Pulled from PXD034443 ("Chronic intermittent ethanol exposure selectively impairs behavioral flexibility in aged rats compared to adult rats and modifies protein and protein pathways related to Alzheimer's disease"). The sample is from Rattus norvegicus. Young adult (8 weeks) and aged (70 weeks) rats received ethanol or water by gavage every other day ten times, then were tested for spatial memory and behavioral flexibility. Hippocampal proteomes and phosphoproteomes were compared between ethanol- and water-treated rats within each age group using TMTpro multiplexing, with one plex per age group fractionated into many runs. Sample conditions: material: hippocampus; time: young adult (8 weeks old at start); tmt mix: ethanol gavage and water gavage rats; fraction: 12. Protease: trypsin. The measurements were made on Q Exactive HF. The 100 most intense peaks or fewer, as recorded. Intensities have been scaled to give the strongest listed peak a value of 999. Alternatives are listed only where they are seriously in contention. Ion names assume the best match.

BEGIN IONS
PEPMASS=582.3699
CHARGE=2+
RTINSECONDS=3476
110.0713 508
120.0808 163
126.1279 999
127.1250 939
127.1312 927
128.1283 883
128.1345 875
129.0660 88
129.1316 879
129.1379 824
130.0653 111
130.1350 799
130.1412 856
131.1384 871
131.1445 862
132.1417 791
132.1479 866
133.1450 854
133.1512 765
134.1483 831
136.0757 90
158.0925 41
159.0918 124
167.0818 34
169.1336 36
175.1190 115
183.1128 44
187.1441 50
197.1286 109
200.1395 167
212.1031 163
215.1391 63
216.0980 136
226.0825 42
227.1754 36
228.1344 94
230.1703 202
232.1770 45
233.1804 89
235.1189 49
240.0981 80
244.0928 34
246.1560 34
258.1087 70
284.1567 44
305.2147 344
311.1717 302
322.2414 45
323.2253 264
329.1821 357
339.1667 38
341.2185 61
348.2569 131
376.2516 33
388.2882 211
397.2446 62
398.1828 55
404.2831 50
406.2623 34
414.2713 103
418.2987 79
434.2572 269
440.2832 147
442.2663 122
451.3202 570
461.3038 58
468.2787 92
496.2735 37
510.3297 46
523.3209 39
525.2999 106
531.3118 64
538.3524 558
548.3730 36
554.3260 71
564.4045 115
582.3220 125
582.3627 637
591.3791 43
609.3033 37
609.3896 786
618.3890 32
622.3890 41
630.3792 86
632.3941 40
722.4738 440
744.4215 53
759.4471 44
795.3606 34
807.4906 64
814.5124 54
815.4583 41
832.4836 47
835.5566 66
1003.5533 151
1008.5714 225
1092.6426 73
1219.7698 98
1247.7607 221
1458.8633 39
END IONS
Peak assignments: 451.3202 y1, 538.3524 y2, 609.3896 y3, 722.4738 y4, 835.5566 y5, 215.1391 b2, 329.1821 b3, 442.2663 b4, 591.3791 y3-H2O, 197.1286 b2-H2O, 311.1717 b3-H2O, 187.1441 a2, 414.2713 a4, 341.2185 int. NLL, 305.2147 cleaved tag, 126.1279 tag reporter, 127.1250 tag reporter, 127.1312 tag reporter, 128.1283 tag reporter, 128.1345 tag reporter, 129.1316 tag reporter, 129.1379 tag reporter, 130.1350 tag reporter, 130.1412 tag reporter, 131.1384 tag reporter, 131.1445 tag reporter, 132.1417 tag reporter, 132.1479 tag reporter, 133.1450 tag reporter, 133.1512 tag reporter, 134.1483 tag reporter
Leading candidate: LTNLLASK(+304.21)
How sure: 99%
Mods: a TMTpro tag on K8
Formula: C46[13C]7H95N11[15N]2O15
Precursor mass error: +0.5 ppm
Share of listed intensity explained: 72%
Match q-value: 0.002
Source protein: Tetratricopeptide repeat protein 5 (Ttc5, Q5BK48)
Residues: 274-281
Residues whose order the peaks leave open: L1-T2